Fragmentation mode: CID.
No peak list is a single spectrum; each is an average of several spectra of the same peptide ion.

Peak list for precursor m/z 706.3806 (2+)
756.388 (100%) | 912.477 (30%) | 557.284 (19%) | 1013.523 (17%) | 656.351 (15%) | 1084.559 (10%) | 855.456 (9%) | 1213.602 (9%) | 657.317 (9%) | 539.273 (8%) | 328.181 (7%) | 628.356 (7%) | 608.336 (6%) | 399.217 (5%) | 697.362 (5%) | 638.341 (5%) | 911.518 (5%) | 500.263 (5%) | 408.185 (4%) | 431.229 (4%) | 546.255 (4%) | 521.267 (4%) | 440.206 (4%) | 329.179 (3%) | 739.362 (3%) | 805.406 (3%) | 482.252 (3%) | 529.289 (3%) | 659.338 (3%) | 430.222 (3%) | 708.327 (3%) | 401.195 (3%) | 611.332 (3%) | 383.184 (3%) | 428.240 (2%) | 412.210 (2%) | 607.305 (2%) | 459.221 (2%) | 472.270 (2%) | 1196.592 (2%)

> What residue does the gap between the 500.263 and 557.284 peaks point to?
The gap is 57.021, which matches glycine (G), residue mass 57.021.

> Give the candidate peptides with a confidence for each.
1. VVEATGVPLDQQR: 99%

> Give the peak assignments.
431.229 (y3), 546.255 (y4), 659.338 (y5), 756.388 (y6), 855.456 (y7), 912.477 (y8), 1013.523 (y9), 1084.559 (y10), 1213.602 (y11), 607.305 (y11²⁺), 328.181 (b3), 399.217 (b4), 500.263 (b5), 557.284 (b6), 656.351 (b7), 739.362 (y6-NH3), 482.252 (b5-H2O), 539.273 (b6-H2O), 638.341 (b7-H2O), 472.270 (a5), 529.289 (a6), 628.356 (a7), 697.362 (precursor-H2O²⁺), 329.179 (int(ATGV)), 401.195 (int(VEAT))